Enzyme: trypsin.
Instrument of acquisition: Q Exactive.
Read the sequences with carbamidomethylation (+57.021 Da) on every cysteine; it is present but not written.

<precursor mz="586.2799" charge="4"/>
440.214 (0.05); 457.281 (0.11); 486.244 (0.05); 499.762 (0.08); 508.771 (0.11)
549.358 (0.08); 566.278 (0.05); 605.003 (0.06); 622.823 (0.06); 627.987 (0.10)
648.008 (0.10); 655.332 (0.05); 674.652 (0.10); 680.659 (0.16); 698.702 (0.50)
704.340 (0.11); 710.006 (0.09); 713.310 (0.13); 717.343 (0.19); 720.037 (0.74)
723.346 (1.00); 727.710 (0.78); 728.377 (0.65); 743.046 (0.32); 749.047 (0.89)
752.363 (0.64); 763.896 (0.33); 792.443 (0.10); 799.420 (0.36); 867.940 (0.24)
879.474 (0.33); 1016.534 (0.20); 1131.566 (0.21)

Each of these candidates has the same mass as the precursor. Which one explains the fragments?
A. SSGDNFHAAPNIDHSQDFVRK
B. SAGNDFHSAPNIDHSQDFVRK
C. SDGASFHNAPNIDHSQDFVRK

A, peptide SSGDNFHAAPNIDHSQDFVRK. Matched b and y ion counts: 16 for A, 11 for B and 11 for C.

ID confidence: 99%
Fragment matches:
440.214,int. PNID
499.762,y_8-H2O²⁺
508.771,y_8²⁺
549.358,y_4
566.278,y_9²⁺
622.823,y_10²⁺
627.987,y_16³⁺
704.340,y_18³⁺
723.346,y_19³⁺
728.377,y_12²⁺
752.363,y_20³⁺
763.896,y_13²⁺
792.443,y_6
799.420,y_14²⁺
867.940,y_15²⁺
879.474,y_7
1016.534,y_8
1131.566,y_9